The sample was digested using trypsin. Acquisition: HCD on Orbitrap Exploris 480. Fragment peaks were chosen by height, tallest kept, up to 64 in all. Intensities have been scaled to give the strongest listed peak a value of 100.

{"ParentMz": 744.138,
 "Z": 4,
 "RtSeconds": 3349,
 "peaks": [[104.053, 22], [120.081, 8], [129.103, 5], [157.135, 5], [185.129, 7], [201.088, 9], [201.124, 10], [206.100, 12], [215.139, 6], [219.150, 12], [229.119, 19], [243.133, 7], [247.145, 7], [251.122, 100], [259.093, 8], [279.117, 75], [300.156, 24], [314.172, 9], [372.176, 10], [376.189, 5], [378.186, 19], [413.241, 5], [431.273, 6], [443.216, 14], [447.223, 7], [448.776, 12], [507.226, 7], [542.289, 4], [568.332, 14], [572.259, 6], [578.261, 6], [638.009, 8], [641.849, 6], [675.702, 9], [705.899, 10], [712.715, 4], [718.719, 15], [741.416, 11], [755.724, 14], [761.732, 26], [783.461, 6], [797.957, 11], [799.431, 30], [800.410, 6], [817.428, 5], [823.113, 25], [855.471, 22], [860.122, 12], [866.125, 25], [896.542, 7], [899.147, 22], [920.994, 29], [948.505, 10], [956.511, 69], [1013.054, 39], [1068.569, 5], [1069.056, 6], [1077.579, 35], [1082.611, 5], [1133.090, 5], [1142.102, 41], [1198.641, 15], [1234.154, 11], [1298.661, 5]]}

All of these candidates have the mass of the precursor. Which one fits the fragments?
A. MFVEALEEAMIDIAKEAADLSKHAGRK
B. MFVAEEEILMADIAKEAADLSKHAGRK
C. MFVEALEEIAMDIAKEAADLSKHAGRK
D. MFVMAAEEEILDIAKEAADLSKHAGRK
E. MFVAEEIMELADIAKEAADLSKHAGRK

C. Matched ions (b and y): 28 for A, 23 for B, 30 for C, 16 for D and 21 for E.

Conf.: secure
Peaks accounted for: 251.12 a_2+ | 279.12 b_2+ | 956.51 y_18++ | 1142.10 y_21++ | 1013.05 y_19++ | 1077.58 y_20++ | 799.43 y_22+++ | 920.99 y_17++ | 761.73 y_21+++ | 823.11 y_23+++ | 866.13 y_24+++ | 300.16 internal-VEA | 104.05 immonium M | 855.47 y_16++ | 899.15 y_25+++ | 378.19 b_3+ | 229.12 internal-VE | 1198.64 y_22++ | 718.72 y_20+++ | 443.22 internal-EALE | 568.33 y_5+ | 219.15 internal-FV-CO | 448.78 y_8++ | 741.42 y_14++ | 1234.15 y_23++ | 797.96 y_15++ | 201.12 internal-LS | 372.18 internal-LEE | 705.90 y_13++ | 314.17 internal-EAL | 201.09 internal-EA | 675.70 y_19+++ | 120.08 immonium F | 638.01 y_18+++ | 259.09 internal-EE | 896.54 y_8+ | 507.23 b_4+ | 185.13 internal-AL | 243.13 internal-LE | 447.22 internal-FVEA | 247.15 internal-FV | 578.26 b_5+ | 783.46 y_7+ | 641.85 y_12++ | 1069.06 y_20-NH3++ | 431.27 y_4+ | 215.14 internal-LE-CO | 129.10 y_1-H2O+ | 1133.09 y_21-H2O++ | 376.19 internal-FVE | 413.24 internal-VEAL | 1068.57 y_20-H2O++ | 1082.61 y_10+ | 157.14 internal-AL-CO